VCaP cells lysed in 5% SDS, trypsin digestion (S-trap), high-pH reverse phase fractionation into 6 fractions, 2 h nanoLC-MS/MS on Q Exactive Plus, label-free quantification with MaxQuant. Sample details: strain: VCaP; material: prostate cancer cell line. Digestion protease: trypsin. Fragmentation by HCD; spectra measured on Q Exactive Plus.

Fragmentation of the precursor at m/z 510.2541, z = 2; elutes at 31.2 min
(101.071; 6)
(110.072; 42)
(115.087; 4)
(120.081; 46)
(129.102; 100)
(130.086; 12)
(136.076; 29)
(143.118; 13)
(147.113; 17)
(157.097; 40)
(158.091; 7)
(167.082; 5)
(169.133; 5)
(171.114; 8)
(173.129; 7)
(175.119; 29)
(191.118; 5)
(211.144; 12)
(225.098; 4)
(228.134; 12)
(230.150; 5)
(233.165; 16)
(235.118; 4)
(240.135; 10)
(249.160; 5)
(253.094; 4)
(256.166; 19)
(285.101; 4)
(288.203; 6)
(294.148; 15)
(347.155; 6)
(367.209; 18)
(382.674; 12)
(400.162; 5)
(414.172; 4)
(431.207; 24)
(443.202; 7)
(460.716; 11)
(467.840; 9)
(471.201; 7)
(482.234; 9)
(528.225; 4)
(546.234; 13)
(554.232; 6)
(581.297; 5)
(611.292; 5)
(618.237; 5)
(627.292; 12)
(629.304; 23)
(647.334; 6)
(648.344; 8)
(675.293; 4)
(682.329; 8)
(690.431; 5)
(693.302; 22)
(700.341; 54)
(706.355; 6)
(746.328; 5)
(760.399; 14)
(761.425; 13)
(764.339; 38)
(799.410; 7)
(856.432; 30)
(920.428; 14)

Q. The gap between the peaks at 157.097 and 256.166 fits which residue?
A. Observed 99.069, residue mass 99.068, matched to valine (V).

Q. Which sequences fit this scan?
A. VGVAFDHM[Oxidation]K
Confidence in the match: high
Alternatives: none in contention

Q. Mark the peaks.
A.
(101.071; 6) none
(110.072; 42) immonium H
(115.087; 4) none
(120.081; 46) immonium F
(129.102; 100) a2
(130.086; 12) y1-17
(136.076; 29) none
(143.118; 13) int(VA-28)
(147.113; 17) y1
(157.097; 40) b2
(158.091; 7) none
(167.082; 5) none
(169.133; 5) none
(171.114; 8) int(VA)
(173.129; 7) none
(175.119; 29) none
(191.118; 5) none
(211.144; 12) none
(225.098; 4) int(DH-28)
(228.134; 12) int(GVA)
(230.150; 5) y2-64
(233.165; 16) none
(235.118; 4) none
(240.135; 10) none
(249.160; 5) none
(253.094; 4) int(DH)
(256.166; 19) b3
(285.101; 4) int(HM[Oxidation])
(288.203; 6) none
(294.148; 15) y2
(347.155; 6) y5^2
(367.209; 18) y3-64
(382.674; 12) y6^2
(400.162; 5) int(FDH)
(414.172; 4) none
(431.207; 24) y3
(443.202; 7) none
(460.716; 11) y8^2
(467.840; 9) none
(471.201; 7) int(AFDH)
(482.234; 9) y4-64
(528.225; 4) y4-18
(546.234; 13) y4
(554.232; 6) none
(581.297; 5) none
(611.292; 5) none
(618.237; 5) none
(627.292; 12) none
(629.304; 23) y5-64
(647.334; 6) none
(648.344; 8) none
(675.293; 4) y5-18
(682.329; 8) none
(690.431; 5) none
(693.302; 22) y5
(700.341; 54) y6-64
(706.355; 6) none
(746.328; 5) y6-18
(760.399; 14) none
(761.425; 13) none
(764.339; 38) y6
(799.410; 7) y7-64
(856.432; 30) y8-64
(920.428; 14) y8

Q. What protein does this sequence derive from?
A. Zinc phosphodiesterase ELAC protein 2 (ELAC2, Q9BQ52), residues 743 to 751.